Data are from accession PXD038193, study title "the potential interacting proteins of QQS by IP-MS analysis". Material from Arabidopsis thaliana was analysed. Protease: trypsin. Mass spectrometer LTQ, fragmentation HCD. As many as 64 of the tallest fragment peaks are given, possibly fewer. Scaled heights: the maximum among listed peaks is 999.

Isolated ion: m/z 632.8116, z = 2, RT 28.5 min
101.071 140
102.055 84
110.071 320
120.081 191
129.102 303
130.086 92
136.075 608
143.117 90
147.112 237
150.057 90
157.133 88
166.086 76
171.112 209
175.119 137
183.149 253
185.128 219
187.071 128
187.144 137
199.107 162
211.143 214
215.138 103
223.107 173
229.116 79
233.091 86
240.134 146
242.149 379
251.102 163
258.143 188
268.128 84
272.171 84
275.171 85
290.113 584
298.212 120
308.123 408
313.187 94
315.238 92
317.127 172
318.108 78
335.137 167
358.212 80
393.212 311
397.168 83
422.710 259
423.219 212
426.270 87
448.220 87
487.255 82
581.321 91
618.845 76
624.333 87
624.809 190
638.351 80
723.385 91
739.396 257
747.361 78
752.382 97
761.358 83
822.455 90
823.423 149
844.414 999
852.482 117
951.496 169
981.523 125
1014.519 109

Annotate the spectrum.
175.12: y1 +R, 747.36: y6, 844.41: y7 +P, 422.71: y7++, 1014.52: y9 +GL, 251.10: b2 +YS, 308.12: b3 +G, 233.09: b2-H2O, 290.11: b3-H2O, 223.11: a2, 240.13: int(SGL-H2O), 258.14: int(SGL), 102.06: immonium E, 136.08: immonium Y

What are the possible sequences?
YSGLPDELTNR, probability 99%